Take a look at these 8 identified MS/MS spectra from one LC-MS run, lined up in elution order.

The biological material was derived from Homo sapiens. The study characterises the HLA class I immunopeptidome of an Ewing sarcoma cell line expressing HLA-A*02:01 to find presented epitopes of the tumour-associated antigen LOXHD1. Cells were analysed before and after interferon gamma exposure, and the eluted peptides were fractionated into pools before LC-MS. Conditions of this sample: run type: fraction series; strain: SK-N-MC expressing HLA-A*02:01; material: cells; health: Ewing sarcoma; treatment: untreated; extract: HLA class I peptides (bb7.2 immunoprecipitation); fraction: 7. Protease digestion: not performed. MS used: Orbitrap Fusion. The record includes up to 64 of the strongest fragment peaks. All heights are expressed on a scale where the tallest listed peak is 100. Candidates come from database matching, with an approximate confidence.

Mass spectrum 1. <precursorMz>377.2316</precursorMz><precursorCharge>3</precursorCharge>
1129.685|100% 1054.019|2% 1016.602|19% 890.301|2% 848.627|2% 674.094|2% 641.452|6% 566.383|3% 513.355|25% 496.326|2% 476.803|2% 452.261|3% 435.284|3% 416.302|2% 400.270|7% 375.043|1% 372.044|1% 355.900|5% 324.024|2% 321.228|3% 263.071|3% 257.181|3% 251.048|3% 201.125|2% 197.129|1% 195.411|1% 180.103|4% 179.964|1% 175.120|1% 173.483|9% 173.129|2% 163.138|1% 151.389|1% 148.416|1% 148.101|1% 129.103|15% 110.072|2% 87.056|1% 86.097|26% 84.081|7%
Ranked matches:
* IM(ox)DIKPKRI | very high
Theoretical neutral mass: 1128.6689 Da
Error: +3.6 ppm
Protein match: Kinesin-like protein KIF20B (KIF20B, Q96Q89)
Neutral mass: 1128.673 Da
Order not fixed by the main ion series: D3-I4, K7-I9
Matched peaks:
mz,ion
1129.69,parent
86.10,imm(L/I)
513.36,y4
1016.60,y8
84.08,imm(K-NH3)
641.45,y5
355.90,parent-CH4SO+++
435.28,y7++
257.18,y4++
321.23,y5++
416.30,y3
496.33,y4-NH3
197.13,b2-CH4SO

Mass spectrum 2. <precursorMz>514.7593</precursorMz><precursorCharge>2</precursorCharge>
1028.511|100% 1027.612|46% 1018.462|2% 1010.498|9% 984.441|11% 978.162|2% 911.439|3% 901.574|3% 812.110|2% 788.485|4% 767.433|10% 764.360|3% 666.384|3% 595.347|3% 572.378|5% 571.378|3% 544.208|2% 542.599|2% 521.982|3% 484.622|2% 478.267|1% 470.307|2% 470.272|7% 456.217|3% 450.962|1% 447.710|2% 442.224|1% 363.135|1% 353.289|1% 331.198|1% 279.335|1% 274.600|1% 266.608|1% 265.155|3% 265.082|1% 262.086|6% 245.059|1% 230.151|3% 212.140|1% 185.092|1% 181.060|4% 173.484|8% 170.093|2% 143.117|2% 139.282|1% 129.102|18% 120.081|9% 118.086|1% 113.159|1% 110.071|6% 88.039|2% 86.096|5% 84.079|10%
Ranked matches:
* NM(ox)TATTKFV | high
Theoretical neutral mass: 1027.5008 Da
Error: +3.1 ppm
Protein match: Cytoskeleton-associated protein 2 (CKAP2, Q8WWK9)
Neutral mass: 1027.504 Da
Order not fixed by the main ion series: N1-M2, T5-K7
Matched peaks:
mz,ion
1028.51,parent
767.43,y7
120.08,imm(F)
262.09,b2
456.22,b8++
265.16,y2
666.38,y6
911.44,b8
764.36,b7
595.35,y5
447.71,b8-NH3++
118.09,y1
363.14,b3
245.06,b2-NH3

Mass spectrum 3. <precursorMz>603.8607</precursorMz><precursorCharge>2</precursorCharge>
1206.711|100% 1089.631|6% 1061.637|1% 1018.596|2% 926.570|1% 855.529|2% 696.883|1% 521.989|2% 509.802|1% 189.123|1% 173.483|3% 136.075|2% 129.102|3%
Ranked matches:
* KLKKEDIYAV | high
Theoretical neutral mass: 1205.7020 Da
Error: +4.0 ppm
Protein match: Heat shock 70 kDa protein 4 (HSPA4, P34932)
Neutral mass: 1205.707 Da
Order not fixed by the main ion series: K1-I7
Matched peaks:
mz,ion
1206.71,parent
1089.63,b9
136.08,imm(Y)
855.53,b7
1018.60,b8
189.12,y2
1061.64,a9
509.80,b8++

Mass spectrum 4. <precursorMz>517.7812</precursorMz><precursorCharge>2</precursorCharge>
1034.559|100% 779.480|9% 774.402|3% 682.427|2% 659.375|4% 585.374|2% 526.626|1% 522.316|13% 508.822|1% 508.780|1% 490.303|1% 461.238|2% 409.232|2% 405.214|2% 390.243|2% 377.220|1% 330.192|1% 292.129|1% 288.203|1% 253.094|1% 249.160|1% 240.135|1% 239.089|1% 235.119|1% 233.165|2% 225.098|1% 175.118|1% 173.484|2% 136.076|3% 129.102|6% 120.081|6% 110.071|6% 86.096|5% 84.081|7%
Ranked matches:
* FLDHPHRL | very high
Theoretical neutral mass: 1033.5457 Da
Error: +2.0 ppm
Protein match: Stalled ribosome sensor GCN1 (GCN1, Q92616)
Neutral mass: 1033.548 Da
Order not fixed by the main ion series: F1-L2, P5-H6, R7-L8
Matched peaks:
mz,ion
1034.56,parent
522.32,y4
120.08,imm(F)
110.07,imm(H)
86.10,imm(L/I)
659.38,y5
774.40,y6
233.17,a2
330.19,y5++
508.78,parent-H2O++
288.20,y2

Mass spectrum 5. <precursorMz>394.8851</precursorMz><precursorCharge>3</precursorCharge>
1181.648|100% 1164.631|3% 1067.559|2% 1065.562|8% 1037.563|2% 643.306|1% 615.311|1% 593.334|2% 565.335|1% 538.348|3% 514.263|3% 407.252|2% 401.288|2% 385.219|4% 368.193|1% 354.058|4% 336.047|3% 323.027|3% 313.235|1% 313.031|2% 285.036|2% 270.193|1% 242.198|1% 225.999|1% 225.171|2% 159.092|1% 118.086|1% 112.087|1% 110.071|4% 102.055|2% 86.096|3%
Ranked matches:
* RLHWKNTEV | high
Theoretical neutral mass: 1181.6305 Da
Error: +2.5 ppm
Protein match: Beta-alanine-activating enzyme (AASDH, Q4L235)
Neutral mass: 1181.633 Da
Order not fixed by the main ion series: R1-L2, K5-E8
Matched peaks:
mz,ion
1065.56,b8
110.07,imm(H)
86.10,imm(L/I)
102.06,imm(E)
407.25,b3
593.33,b4
1037.56,a8
159.09,imm(W)
270.19,b2
112.09,imm(R-NH3)
565.34,a4
118.09,y1
242.20,a2
Looks chimeric with: RLDEEHRLI [z=3] - b3 385.22, y3 401.29, b4 514.26, y4 538.35, b5 643.31

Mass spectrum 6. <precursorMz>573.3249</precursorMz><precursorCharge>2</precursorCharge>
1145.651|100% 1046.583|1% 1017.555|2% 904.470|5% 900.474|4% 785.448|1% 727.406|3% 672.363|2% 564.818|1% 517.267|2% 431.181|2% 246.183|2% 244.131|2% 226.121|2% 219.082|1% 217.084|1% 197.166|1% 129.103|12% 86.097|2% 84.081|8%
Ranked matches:
* KITDVDIDKV | high
Theoretical neutral mass: 1144.6340 Da
Error: +1.1 ppm
Protein match: Mediator of RNA polymerase II transcription subunit 16 (MED16, Q9Y2X0)
Neutral mass: 1144.635 Da
Order not fixed by the main ion series: T3-D6, K9-V10
Matched peaks:
mz,ion
1145.65,parent
84.08,imm(K-NH3)
904.47,y8
900.47,b8
1017.56,y9
86.10,imm(L/I)
672.36,b6
246.18,y2
785.45,b7
564.82,parent-NH3++

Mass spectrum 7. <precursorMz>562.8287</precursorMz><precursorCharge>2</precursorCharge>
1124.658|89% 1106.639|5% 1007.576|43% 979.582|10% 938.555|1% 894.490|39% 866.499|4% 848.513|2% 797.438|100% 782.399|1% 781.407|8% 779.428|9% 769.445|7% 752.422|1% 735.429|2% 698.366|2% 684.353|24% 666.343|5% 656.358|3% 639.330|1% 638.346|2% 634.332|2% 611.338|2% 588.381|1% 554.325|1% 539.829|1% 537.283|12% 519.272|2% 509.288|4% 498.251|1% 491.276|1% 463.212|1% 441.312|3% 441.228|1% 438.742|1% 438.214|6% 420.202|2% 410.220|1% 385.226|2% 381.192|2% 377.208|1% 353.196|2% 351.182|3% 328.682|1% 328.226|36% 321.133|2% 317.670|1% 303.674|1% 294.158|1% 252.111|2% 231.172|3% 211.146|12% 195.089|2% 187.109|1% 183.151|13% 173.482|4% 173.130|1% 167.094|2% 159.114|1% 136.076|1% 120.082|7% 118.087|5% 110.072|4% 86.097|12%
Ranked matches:
* SVGHGVFLPLV | very high
Theoretical neutral mass: 1123.6390 Da
Error: +3.4 ppm
Protein match: Sushi domain-containing protein 6 (SUSD6, Q92537)
Neutral mass: 1123.643 Da
Order not fixed by the main ion series: S1-V2, G3-H4
Matched peaks:
mz,ion
797.44,b8
1124.66,parent
1007.58,b10
894.49,b9
328.23,y3
684.35,b7
183.15,internal-LP-CO
86.10,imm(L/I)
211.15,internal-LP
537.28,b6
979.58,a10
779.43,b8-H2O
769.45,a8
120.08,imm(F)
438.21,b5
666.34,b7-H2O
118.09,y1
509.29,a6
866.50,a9
110.07,imm(H)
656.36,a7
231.17,y2
351.18,internal-VGHG
441.31,y4
519.27,b6-H2O
353.20,a4
195.09,internal-GH
167.09,internal-GH-CO
420.20,b5-H2O
381.19,b4
252.11,internal-GHG
438.74,b9-H2O++
410.22,a5
938.56,y9
588.38,y5
159.11,a2
554.33,parent-NH3++
294.16,internal-VGH
441.23,internal-HGVF
187.11,b2

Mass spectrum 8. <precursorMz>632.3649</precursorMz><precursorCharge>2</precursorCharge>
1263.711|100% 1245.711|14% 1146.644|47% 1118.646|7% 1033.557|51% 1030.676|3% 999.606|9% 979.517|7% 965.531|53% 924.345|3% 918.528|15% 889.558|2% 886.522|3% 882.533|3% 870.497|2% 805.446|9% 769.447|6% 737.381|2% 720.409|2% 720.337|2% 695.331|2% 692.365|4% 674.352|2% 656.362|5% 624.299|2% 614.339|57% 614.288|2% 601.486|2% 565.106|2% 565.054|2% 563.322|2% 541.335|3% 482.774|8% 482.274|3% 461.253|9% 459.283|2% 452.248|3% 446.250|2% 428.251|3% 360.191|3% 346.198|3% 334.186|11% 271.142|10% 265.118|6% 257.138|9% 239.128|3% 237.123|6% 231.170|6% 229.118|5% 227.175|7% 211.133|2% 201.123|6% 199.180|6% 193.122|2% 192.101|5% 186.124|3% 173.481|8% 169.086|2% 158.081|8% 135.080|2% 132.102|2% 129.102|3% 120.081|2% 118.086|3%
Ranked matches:
* YTIGKEIIDLV | very high
Theoretical neutral mass: 1262.7122 Da
Error: +2.4 ppm
Neutral mass: 1262.715 Da
Order not fixed by the main ion series: Y1-T2, G4-K5
Matched peaks:
mz,ion
1033.56,b9
1146.64,b10
918.53,b8
999.61,y9
805.45,b7
1118.65,a10
237.12,a2
265.12,b2
231.17,y2
692.37,b6
886.52,y8
360.19,b3-H2O
346.20,y3
428.25,internal-IGKE
118.09,y1
459.28,y4
563.32,b5
674.35,b6-H2O